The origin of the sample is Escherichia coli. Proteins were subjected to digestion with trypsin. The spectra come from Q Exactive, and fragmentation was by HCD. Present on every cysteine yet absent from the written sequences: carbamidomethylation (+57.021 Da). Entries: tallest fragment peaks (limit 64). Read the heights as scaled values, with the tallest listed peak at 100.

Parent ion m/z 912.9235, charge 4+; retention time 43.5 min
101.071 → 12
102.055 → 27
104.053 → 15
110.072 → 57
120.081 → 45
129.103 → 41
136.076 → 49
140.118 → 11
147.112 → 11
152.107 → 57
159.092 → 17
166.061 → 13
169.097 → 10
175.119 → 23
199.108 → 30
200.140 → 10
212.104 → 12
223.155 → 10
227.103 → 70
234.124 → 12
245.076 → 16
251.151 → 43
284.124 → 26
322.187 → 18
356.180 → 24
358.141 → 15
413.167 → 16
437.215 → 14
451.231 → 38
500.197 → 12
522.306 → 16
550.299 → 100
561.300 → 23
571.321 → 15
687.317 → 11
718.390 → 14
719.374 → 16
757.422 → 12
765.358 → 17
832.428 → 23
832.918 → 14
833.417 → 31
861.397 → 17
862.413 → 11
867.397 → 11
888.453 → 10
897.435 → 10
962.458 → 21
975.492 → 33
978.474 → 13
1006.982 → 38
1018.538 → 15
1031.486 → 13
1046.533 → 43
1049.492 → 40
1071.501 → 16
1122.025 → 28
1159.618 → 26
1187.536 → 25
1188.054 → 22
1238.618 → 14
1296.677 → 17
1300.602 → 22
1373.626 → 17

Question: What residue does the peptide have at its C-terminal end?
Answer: R, arginine.

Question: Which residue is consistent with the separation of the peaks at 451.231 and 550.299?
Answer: Spacing 99.068 -> valine (V), residue mass 99.068.

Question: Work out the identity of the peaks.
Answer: 175.119 (y1), 561.300 (y5), 757.422 (y6), 975.492 (y8), 1046.533 (y9), 1159.618 (y10), 1296.677 (y11), 978.474 (y16^2), 1006.982 (y17^2), 1071.501 (y18^2), 1122.025 (y19^2), 1300.602 (y22^2), 867.397 (y22^3), 251.151 (b2), 322.187 (b3), 451.231 (b4), 550.299 (b5), 718.390 (b7), 833.417 (b8), 962.458 (b9), 1049.492 (b10), 1031.486 (b10-H2O), 223.155 (a2), 522.306 (a5), 169.097 (internal-PA), 199.108 (internal-PE-CO), 227.103 (internal-PE), 245.076 (internal-DE), 284.124 (internal-PAD), 358.141 (internal-PEM), 413.167 (internal-PADE), 437.215 (internal-HAEV), 500.197 (internal-PADES), 102.055 (imm. E), 104.053 (imm. M), 110.072 (imm. H), 120.081 (imm. F), 136.076 (imm. Y)

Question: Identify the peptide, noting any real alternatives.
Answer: IHAEVPADESPEMTEGYEGFYHLASMK[Crotonyl]GTVER
Certainty: very high

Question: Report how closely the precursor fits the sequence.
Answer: Using the theoretical m/z of 912.9210, one obtains an error of +2.8 ppm.